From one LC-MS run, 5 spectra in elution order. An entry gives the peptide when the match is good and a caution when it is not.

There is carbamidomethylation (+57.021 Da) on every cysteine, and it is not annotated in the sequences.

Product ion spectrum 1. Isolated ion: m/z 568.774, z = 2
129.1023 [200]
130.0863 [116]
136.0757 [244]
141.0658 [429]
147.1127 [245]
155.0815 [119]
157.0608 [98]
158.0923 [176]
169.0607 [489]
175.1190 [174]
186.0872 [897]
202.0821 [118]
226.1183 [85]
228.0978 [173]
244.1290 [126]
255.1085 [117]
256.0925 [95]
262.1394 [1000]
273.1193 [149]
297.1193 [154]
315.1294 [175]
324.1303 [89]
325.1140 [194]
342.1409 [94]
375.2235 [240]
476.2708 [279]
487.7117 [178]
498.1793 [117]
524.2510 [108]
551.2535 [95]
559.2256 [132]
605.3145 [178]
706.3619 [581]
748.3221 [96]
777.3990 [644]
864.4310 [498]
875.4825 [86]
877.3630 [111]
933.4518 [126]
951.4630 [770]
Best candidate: ANSSATETIN[Deamidated]K (0.99)
Assignments: {"y1": 147.11, "y2": 262.14, "y3": 375.22, "y4": 476.27, "y5": 605.31, "y6": 706.36, "y7": 777.40, "y8": 864.43, "y9": 951.46, "b2": 186.09, "b3": 273.12, "y1-H2O": 129.10, "y1-NH3": 130.09, "y2-H2O": 244.13, "y9-H2O": 933.45, "y10-H2O 2+": 524.25, "b2-NH3": 169.06, "b3-H2O": 255.11, "b3-NH3": 256.09, "b4-H2O": 342.14, "a2": 158.09, "int(NS)": 202.08}

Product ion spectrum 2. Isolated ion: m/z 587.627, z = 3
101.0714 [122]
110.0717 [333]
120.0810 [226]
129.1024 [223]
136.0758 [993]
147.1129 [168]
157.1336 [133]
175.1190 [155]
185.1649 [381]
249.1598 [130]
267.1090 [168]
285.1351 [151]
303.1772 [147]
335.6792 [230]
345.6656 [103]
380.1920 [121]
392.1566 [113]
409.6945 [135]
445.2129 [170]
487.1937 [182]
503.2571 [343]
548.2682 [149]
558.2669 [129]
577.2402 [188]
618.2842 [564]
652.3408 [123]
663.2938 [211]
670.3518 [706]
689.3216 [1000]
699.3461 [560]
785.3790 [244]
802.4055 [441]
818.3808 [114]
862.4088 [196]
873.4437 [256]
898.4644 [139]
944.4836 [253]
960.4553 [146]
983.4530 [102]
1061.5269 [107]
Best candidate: KQCASLQAAIADAEQR with an M+1 precursor (0.55); or KQ[Deamidated]CASLQAAIADAEQR (0.20); or KQCASLQ[Deamidated]AAIADAEQR (0.15)
Assignments (best match): {"y1": 175.12, "y2": 303.18, "y4": 503.26, "y5": 618.28, "y6": 689.32, "y7": 802.41, "y8": 873.44, "y9": 944.48, "y7-NH3": 785.38, "b2-H2O 2+": 120.08, "immonium Q": 101.07}

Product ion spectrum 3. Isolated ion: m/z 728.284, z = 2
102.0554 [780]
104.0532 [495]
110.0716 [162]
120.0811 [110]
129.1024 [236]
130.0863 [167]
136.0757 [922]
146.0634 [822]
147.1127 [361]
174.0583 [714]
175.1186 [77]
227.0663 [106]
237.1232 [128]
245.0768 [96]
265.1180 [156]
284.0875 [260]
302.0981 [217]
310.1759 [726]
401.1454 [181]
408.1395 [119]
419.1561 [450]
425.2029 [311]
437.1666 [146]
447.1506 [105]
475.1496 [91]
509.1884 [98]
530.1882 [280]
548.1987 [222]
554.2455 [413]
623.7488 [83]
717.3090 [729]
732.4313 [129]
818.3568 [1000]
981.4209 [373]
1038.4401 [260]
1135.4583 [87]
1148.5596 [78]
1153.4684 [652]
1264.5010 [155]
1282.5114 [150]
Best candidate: [Carbamyl]-MENGYTYEDYK (0.90)
Assignments: {"y1": 147.11, "y2": 310.18, "y3": 425.20, "y4": 554.25, "y5": 717.31, "y6": 818.36, "y7": 981.42, "y8": 1038.44, "y1-H2O": 129.10, "y1-NH3": 130.09, "y9-NH3": 1135.46, "y10-NH3": 1264.50, "int(ED-H2O)": 227.07, "int(YT-CO)": 237.12, "int(ED)": 245.08, "int(YT)": 265.12, "int(YED)": 408.14, "int(TYED)": 509.19, "immonium E": 102.06, "immonium M": 104.05, "immonium Y": 136.08}

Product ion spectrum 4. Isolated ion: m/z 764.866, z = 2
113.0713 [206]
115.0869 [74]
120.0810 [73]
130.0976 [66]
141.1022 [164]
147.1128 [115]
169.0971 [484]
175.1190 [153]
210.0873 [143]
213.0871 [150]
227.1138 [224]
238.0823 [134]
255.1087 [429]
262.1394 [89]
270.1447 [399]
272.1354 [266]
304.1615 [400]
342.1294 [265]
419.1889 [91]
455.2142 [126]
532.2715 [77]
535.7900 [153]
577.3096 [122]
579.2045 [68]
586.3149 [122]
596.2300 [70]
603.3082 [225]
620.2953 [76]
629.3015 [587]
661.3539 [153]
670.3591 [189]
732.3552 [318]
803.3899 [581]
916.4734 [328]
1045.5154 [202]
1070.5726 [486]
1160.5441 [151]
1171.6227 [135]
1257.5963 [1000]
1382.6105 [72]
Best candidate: R[Deamidated]NPDELAEALDER (0.99)
Assignments: {"y1": 175.12, "y2": 304.16, "y3": 419.19, "y4": 532.27, "y5": 603.31, "y6": 732.36, "y7": 803.39, "y8": 916.47, "y9": 1045.52, "y10": 1160.54, "y11": 1257.60, "y11 2+": 629.30, "b2": 272.14, "y11-H2O 2+": 620.30, "b2-NH3": 255.11, "b5-NH3": 596.23, "a1": 130.10, "int(PD)": 213.09, "int(PDE)": 342.13, "int(PDEL)": 455.21}

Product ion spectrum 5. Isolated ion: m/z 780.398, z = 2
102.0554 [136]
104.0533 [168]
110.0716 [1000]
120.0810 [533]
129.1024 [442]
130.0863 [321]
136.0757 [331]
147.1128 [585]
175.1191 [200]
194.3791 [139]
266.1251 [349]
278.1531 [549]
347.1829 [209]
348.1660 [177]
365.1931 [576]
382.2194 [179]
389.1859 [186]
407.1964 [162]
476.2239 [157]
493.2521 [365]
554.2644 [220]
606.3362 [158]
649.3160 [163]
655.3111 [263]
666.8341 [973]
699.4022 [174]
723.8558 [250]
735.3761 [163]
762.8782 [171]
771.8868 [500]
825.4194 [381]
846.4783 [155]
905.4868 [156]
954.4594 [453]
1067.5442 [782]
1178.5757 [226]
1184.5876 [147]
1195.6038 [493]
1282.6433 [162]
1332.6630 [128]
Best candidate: LNHQLEGLTFQ[Deamidated]MK (0.99)
Assignments: {"y1": 147.11, "y2": 278.15, "y3": 407.20, "y4": 554.26, "y5": 655.31, "y7": 825.42, "y8": 954.46, "y9": 1067.54, "y10": 1195.60, "y11": 1332.66, "y11 2+": 666.83, "y12 2+": 723.86, "b3": 365.19, "b4": 493.25, "b5": 606.34, "b6": 735.38, "b8": 905.49, "b11": 1282.64, "y1-H2O": 129.10, "y1-NH3": 130.09, "y3-H2O": 389.19, "y10-NH3": 1178.58, "b3-H2O": 347.18, "b3-NH3": 348.17, "b4-NH3": 476.22, "precursor-NH3 2+": 771.89, "int(HQ)": 266.13, "immonium E": 102.06, "immonium M": 104.05, "immonium H": 110.07, "immonium F": 120.08}

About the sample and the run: Origin (species): Homo sapiens. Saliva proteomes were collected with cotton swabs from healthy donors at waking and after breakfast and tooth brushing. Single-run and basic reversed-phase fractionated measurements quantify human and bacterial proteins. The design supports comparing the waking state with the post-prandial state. Experimental condition: material: saliva; clinical group: healthy; fraction: 8. The protease used was trypsin. Tandem mass spectra were obtained by HCD.